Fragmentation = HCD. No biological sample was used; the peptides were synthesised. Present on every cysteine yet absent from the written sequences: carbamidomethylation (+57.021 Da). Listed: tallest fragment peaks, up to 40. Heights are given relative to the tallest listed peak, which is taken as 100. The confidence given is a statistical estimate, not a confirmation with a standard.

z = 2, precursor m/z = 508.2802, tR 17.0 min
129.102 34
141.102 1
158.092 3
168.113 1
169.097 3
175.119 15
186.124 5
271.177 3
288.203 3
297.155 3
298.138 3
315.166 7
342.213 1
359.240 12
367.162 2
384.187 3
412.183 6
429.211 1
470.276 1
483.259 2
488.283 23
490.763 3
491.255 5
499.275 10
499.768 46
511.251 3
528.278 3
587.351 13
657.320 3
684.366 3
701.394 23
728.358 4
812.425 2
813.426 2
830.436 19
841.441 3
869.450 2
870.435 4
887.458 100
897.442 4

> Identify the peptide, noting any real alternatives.
KGENVEALR
P(correct): 99%

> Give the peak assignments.
y1 +R: 175.12
y2 +L: 288.20
y3 +A: 359.24
y4 +E: 488.28
y5 +V: 587.35
y6 +N: 701.39
y7 +E: 830.44
y8 +G: 887.46
b2 +KG: 186.12
b3 +E: 315.17
b4 +N: 429.21
b5 +V: 528.28
b6 +E: 657.32
b7 +A: 728.36
b8 +L: 841.44
y1-NH3: 158.09
y2-NH3: 271.18
y3-NH3: 342.21
y4-H2O: 470.28
y6-NH3: 684.37
y7-H2O: 812.43
y8-H2O: 869.45
y8-NH3: 870.44
b2-H2O: 168.11
b2-NH3: 169.10
b3-H2O: 297.16
b3-NH3: 298.14
b4-NH3: 412.18
b5-NH3: 511.25
p-H2O 2+: 499.28
p-NH3 2+: 499.77

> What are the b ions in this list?
b2, b3, b4, b5, b6, b7 and b8.